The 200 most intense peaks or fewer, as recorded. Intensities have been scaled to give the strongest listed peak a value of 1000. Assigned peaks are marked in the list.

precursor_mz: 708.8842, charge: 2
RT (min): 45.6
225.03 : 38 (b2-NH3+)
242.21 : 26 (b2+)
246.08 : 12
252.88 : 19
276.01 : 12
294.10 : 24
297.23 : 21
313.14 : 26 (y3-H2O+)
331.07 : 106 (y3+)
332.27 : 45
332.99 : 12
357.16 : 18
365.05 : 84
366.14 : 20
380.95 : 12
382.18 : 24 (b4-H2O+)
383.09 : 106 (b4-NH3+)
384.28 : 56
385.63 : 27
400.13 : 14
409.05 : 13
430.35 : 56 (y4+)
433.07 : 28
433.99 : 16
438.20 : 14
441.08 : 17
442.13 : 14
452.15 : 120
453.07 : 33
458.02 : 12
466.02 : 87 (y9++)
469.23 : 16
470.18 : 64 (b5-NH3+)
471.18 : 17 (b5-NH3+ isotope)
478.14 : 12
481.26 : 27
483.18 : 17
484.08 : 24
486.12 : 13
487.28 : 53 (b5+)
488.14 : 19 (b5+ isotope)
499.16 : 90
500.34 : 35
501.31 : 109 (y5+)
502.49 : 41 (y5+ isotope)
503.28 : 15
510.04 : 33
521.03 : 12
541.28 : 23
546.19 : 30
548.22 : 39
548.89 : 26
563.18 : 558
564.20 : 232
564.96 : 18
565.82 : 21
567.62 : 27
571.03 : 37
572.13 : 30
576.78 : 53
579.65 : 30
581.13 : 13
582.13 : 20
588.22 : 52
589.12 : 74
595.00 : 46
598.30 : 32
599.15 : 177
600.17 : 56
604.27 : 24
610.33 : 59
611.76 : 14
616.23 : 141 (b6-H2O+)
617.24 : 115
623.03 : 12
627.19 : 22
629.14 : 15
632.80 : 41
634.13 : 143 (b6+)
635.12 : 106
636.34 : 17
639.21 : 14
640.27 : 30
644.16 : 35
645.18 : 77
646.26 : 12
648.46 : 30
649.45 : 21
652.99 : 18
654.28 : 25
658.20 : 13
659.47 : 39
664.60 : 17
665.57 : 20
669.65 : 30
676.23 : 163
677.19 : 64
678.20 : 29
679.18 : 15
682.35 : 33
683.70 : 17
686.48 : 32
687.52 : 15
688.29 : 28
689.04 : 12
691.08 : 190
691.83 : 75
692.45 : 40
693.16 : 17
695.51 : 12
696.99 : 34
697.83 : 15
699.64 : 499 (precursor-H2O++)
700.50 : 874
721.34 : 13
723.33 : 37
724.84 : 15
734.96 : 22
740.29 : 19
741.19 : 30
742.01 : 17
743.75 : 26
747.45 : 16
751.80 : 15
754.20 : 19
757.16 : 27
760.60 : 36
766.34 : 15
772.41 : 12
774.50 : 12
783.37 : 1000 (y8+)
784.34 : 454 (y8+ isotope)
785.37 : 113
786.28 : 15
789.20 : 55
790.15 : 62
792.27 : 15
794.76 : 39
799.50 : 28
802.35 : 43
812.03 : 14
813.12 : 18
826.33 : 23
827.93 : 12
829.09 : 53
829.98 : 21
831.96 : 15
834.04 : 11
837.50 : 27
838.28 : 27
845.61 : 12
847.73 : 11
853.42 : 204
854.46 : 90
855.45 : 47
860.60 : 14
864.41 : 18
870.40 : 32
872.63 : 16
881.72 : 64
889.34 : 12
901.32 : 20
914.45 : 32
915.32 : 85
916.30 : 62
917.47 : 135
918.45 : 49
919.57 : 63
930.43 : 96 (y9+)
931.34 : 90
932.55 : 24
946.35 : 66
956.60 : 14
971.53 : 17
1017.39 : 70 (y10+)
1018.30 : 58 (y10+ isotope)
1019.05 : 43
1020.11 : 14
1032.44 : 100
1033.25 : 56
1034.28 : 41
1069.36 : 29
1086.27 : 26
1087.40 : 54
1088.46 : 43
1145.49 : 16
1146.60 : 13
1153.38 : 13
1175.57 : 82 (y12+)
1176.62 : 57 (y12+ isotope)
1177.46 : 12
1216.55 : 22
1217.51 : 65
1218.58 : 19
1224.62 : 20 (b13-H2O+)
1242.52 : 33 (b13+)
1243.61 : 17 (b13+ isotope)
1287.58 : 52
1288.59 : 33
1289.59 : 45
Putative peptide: QLSASFPGQAVGVR
Estimated confidence: firm
PTMs: none; Monoisotopic mass: 1415.7521 Da; Explained intensity: 31%; Bonds covered: 8 of 13

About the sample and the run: Proteins were subjected to digestion with trypsin. Acquired with CID fragmentation. Low-resolution MS/MS; allow 0.5 m/z on fragment masses.